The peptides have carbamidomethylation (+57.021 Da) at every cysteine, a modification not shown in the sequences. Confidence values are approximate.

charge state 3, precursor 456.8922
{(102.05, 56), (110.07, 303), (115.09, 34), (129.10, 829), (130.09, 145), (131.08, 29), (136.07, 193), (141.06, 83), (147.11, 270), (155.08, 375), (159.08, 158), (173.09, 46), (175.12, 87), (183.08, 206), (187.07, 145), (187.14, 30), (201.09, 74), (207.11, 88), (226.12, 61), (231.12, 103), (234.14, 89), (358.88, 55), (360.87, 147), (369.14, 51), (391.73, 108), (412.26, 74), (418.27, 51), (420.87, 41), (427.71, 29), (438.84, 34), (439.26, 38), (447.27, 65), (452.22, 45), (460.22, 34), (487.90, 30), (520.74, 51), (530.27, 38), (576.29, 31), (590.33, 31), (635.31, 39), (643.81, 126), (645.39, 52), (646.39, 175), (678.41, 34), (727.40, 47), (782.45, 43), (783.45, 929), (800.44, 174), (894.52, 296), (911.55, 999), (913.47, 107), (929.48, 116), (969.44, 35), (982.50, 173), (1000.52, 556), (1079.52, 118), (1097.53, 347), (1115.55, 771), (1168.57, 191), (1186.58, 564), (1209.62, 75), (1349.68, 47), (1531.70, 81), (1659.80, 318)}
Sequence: (-17.03)-QAADAEMEKHKK - very strong, 99%
Calculated monoisotopic mass: 1367.6503 Da; Explained intensity: 53%; Cleavages seen: 7 of 11; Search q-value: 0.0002; From protein: Plectin (PLEC, Q15149); Residues: 2298-2309; Neutral mass: 1367.655 Da; Residues whose order the peaks leave open: Q1-A2, M7-K9, H10-K11
Peaks accounted for: immonium E = 102.05 | immonium H = 110.07 | y1-H2O = 129.10 | y1-NH3 = 130.09 | y1 = 147.11 | a2 = 155.08 | int. AD-CO = 159.08 | int. AE-CO = 173.09 | b2 = 183.08 | int. AD = 187.07 | int. AE = 201.09 | a3 = 226.12 | b4 = 369.14 | y3 = 412.26 | y6 = 800.44 | y7 = 929.48 | y8-H2O = 982.50 | y8 = 1000.52 | y9-H2O = 1097.53 | y9 = 1115.55 | y10-H2O = 1168.57 | y10 = 1186.58

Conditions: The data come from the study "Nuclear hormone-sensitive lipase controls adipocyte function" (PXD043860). In terms of species, the sample is from Homo sapiens. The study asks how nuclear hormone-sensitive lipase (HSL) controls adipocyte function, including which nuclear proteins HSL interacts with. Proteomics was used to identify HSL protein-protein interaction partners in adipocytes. Enzymatic digestion was performed using trypsin. The mass spectrometer was Q Exactive. Where isotope peaks gave a fragment's charge, it was converted to its singly charged m/z.